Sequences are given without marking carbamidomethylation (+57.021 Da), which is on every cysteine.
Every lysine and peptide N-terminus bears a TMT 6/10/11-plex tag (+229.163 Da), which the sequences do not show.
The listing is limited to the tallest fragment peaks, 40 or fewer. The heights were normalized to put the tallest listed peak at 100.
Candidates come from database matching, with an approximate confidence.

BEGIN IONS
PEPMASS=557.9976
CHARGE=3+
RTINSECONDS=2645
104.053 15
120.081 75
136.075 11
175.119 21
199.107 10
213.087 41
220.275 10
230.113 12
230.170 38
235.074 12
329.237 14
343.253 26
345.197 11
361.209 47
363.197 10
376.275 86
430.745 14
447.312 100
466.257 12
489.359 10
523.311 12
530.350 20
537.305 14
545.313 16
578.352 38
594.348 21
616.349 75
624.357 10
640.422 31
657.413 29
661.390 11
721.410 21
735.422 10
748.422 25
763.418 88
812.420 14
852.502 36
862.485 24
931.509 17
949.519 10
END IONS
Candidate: IPSLPDVPTM[+15.9949]K
ID confidence: very strong
Other candidates: -
Theoretical neutral mass: 1670.9683 Da
Error: +1.6 ppm
Matched intensity: 32%
From protein: Tripartite tricarboxylate transporter substrate binding protein (DQK91_02360, A0A6P1ZLY0)
Protein positions: 222-232
Taxon: Oceanidesulfovibrio marinus
Precursor neutral mass: 1670.971 Da
Peak labels: 104.053 M immonium, 230.170 cleaved tag, 343.253 b1+, 361.209 y4++, 376.275 y1+, 523.311 y2+, 624.357 y3+, 640.422 b4+, 657.413 y4-CH4SO+, 721.410 y4+, 852.502 b6+
Probably co-isolated: VSEAFVSMM[+15.9949]AK, 3+, precursor 558.64. Ions: 447.312 y2+, 545.313 b3+, 594.348 y3+, 616.349 b4+, 763.418 b5+, 812.420 y5+, 862.485 b6+, 949.519 b7+

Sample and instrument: Material from Oceanidesulfovibrio marinus was analysed. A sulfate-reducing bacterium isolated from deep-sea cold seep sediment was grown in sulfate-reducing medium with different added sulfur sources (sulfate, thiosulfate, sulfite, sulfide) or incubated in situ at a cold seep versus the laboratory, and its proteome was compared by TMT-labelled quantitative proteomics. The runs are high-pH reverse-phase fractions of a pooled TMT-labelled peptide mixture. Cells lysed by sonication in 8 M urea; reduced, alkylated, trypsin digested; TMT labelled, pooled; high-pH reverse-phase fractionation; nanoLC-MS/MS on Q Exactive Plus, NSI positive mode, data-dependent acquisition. Sample details: run type: fraction series; strain: CS1; material: cells. The peptides come from proteins digested with trypsin. Instrument and fragmentation method: Q Exactive Plus, HCD.